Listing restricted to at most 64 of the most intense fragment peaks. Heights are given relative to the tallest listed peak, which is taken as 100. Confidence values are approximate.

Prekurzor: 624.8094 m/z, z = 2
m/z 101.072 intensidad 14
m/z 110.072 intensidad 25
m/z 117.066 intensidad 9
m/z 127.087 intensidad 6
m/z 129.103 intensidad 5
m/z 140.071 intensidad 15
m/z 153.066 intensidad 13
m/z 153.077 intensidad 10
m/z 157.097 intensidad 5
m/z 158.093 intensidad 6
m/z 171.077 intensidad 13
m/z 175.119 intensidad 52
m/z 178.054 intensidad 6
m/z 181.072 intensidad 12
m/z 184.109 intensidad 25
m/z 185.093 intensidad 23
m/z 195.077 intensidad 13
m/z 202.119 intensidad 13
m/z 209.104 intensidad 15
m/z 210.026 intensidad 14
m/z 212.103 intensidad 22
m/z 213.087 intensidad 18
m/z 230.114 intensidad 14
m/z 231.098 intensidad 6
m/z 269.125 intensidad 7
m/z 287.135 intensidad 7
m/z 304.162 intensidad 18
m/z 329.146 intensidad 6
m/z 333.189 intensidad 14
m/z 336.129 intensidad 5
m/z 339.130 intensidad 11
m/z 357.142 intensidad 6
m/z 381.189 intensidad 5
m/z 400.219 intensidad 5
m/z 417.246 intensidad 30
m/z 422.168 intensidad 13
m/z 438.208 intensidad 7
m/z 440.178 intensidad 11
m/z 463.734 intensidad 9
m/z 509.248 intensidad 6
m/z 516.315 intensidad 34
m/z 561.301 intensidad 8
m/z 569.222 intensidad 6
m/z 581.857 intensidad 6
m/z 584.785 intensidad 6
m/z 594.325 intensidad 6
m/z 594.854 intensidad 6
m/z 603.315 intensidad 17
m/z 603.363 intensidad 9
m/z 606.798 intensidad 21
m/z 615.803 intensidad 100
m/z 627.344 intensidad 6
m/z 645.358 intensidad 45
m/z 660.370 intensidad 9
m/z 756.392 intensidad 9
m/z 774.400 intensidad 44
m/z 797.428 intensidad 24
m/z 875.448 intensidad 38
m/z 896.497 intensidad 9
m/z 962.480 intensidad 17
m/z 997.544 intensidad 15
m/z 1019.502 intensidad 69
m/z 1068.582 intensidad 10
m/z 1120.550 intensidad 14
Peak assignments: y1 +R (175.119) | y2 +E (304.162) | y3 +L (417.246) | y4 +V (516.315) | y5 +E (645.358) | y6 +E (774.400) | y7 +T (875.448) | y8 +S (962.480) | y9 +G (1019.502) | y10 +T (1120.550) | b2 +QT (230.114) | b3 +G (287.135) | y1-NH3 (158.093) | y3-NH3 (400.219) | y5-H2O (627.344) | y6-H2O (756.392) | b2-H2O (212.103) | b2-NH3 (213.087) | b3-H2O (269.125) | b4-NH3 (357.142) | a1 (101.072) | a2 (202.119) | p-H2O 2+ (615.803) | int. TE (231.098)
Peptide candidates:
- QTGSTEEVLER, confident, 99%
Mods: none
Explained intensity: 57%
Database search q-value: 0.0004
Protein: Putative Lipopolysaccharide biosynthesis protein (NITINOP_0407, A0A0S4KLZ3)
Residues: 106-116
Taxon: Candidatus Nitrospira
Neutral mass: 1247.604 Da
Residues the ladder does not order: none

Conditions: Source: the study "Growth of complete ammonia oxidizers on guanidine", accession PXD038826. Source species: Candidatus Nitrospira inopinata. Proteomics of the comammox bacterium Nitrospira inopinata grown on guanidine or ammonium as sole substrate. The design compares protein expression between the two substrate treatments, with replicate cultures. Proteolytic enzyme: trypsin. Recorded with HCD fragmentation (instrument: Q Exactive HF).